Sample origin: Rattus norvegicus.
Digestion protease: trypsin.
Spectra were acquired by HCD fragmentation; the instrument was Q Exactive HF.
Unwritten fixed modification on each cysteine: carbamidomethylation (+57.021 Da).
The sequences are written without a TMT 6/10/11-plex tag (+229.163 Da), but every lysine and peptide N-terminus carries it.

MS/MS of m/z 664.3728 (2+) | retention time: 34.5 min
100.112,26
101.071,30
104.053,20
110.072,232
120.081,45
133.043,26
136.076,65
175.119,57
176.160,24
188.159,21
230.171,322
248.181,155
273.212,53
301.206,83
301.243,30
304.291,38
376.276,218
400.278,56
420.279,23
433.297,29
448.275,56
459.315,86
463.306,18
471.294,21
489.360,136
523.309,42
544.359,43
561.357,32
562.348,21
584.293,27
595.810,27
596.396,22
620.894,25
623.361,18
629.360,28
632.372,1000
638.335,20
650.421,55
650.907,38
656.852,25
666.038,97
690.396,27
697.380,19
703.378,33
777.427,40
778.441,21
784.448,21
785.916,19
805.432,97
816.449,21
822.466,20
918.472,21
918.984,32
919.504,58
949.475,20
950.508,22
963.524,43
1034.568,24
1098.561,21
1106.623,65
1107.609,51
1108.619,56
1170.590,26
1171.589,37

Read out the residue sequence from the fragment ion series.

The precursor at m/z 664.3728, charge 2+, has a neutral mass of 1326.731 Da.

From a start of water plus a proton (19.018), the y ions read from the C-terminal end:
y1 376.276: +357.258 = K(+229.16)
y2 523.309: +147.033 = M(+15.99)
y3 638.335: +115.026 = D
From the last y ion to the intact peptide (MH+): 689.40 = an unassigned stretch

Take a proton (1.007) as the start and read the b series from the N-terminus:
b1 301.206: +300.199 = A with the terminal +229.16
b2 448.275: +147.069 = F
b3 561.357: +113.082 = L/I
b4 690.396: +129.039 = E
b5 805.432: +115.036 = D
Remaining mass between the last b ion and MH+ - H2O: 504.30 = perhaps K(+229.16) + M(+15.99) (order unknown)

Matched to AFLEDM[Oxidation]K, 1326.726 Da calc. The mass differences alone cannot distinguish L from I.

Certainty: firm, 99%
Matched peaks: 104.05 = immonium M; 120.08 = immonium F; 230.17 = whole tag; 273.21 = a1; 301.21 = b1; 376.28 = y1; 420.28 = a2; 448.28 = b2; 523.31 = y2; 561.36 = b3; 632.37 = prec-CH4SO²⁺; 638.34 = y3; 690.40 = b4; 703.38 = y4-CH4SO; 777.43 = a5; 805.43 = b5